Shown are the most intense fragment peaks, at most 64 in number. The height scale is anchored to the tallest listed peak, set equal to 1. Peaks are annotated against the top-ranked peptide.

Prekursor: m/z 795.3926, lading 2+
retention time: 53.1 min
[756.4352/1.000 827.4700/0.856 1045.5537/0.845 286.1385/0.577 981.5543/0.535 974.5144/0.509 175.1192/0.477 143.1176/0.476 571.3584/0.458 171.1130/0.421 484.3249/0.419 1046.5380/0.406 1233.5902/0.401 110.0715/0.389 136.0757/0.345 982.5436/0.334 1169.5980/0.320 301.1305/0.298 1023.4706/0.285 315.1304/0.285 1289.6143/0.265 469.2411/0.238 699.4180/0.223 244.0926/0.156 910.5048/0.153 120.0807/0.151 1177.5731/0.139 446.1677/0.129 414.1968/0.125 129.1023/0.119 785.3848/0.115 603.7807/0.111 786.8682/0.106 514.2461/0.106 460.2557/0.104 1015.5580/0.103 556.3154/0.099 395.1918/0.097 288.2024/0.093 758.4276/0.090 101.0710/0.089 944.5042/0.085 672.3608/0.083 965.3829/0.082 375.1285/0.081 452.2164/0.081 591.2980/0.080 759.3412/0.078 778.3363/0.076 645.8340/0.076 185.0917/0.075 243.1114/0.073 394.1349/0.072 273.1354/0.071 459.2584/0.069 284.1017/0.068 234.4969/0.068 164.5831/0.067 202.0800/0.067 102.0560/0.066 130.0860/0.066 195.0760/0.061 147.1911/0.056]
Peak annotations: 175.1192 y1 +R, 288.2024 y2 +L, 484.3249 y4 +PV, 571.3584 y5 +S, 699.4180 y6 +Q, 756.4352 y7 +G, 827.4700 y8 +A, 974.5144 y9 +M[+15.9949], 1045.5537 y10 +A, 1233.5902 y12 +GM, 171.1130 b2 +AV, 286.1385 b3 +D, 414.1968 b5 +AG, 981.5543 y10-CH4SO, 143.1176 a2, 786.8682 precursor-NH3++, 185.0917 int SP, 244.0926 int DAG, 101.0710 imm(Q)
Proposed peptide: AVDAGMAM[+15.9949]AGQSPVLR
Certainty: almost certain
Lower-ranked matches: none in contention
Modifications: oxidation on M8 | Formula: C65H112N20O22S2 | Error: +0.3 ppm | Matched intensity: 56% | Stretches of unproven order: A1-V2, P13-V14

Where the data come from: Species: Homo sapiens. Conditions of this sample: method: Q Exactive, LC-MS/MS. Fragmentation | HCD.